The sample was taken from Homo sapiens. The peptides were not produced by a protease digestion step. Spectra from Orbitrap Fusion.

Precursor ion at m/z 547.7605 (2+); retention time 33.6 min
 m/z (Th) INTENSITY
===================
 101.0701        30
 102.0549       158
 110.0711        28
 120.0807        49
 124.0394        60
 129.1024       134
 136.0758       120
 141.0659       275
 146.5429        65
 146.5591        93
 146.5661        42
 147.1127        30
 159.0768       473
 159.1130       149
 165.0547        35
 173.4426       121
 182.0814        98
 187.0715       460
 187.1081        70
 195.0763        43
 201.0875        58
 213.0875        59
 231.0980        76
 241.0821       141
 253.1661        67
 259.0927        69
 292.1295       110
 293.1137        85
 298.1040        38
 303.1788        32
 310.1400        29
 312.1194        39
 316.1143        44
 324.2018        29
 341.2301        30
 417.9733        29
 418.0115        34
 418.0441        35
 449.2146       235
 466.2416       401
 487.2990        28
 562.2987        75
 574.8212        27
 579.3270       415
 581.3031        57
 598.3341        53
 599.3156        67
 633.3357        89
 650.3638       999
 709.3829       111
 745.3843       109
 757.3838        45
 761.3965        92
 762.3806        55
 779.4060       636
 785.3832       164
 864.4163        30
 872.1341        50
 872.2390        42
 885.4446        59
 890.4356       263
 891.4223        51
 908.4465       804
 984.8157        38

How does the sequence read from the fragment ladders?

The 2+ precursor at m/z 547.7605 corresponds to a neutral mass of 1093.506 Da.

The y ladder begins at 19.018 (water plus a proton) and is read from the C-terminus:
y1 182.0814: +163.0636 = Y
y2 310.1400: +128.0586 = Q
y3 466.2416: +156.1016 = R
y4 579.3270: +113.0854 = L/I
y5 650.3638: +71.0368 = A
y6 779.4060: +129.0422 = E
y7 908.4465: +129.0405 = E
From the end of the y ladder to the whole peptide (MH+): 186.07 = a gap that may be W, or A + D, or E + G (this step gives no order)

b series, read from the N-terminus, starting from a proton (1.007):
b? 187.0715: +186.0642 = a gap that may be W, or A + D, or E + G (this step gives no order)
b? 316.1143: +129.0428 = E
b? 785.3832: +469.2689 = an unresolved gap
The gap from the last b ion to the whole peptide (MH+, less water) is 291.12, which corresponds to a gap that may be Q + Y (this step gives no order)

So far the sequence reads [gap 186.0642]EEALRQY, with masses in place of the unread parts. Leu and Ile weigh the same, so both are written L.

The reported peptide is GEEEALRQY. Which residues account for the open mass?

186.0642: GE, 186.064 by calculation
Calculated mass 1093.504 Da; observed 1093.506 Da.

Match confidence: almost certain, 99%
Annotation: [(650.3638, "y5"), (908.4465, "y7"), (779.4060, "y6"), (159.0768, "a2"), (187.0715, "b2"), (579.3270, "y4"), (466.2416, "y3"), (890.4356, "y7-H2O"), (449.2146, "y3-NH3"), (785.3832, "b7"), (102.0549, "imm. E"), (241.0821, "internal EE-H2O"), (136.0758, "imm. Y"), (292.1295, "y2-H2O"), (182.0814, "y1"), (761.3965, "y6-H2O"), (633.3357, "y5-NH3"), (293.1137, "y2-NH3"), (231.0980, "internal EE-CO"), (562.2987, "y4-NH3"), (259.0927, "internal EE"), (201.0875, "internal EA"), (762.3806, "y6-NH3"), (891.4223, "y7-NH3"), (757.3838, "a7"), (316.1143, "b3"), (298.1040, "b3-H2O"), (101.0701, "imm. Q"), (341.2301, "internal ALR"), (310.1400, "y2")]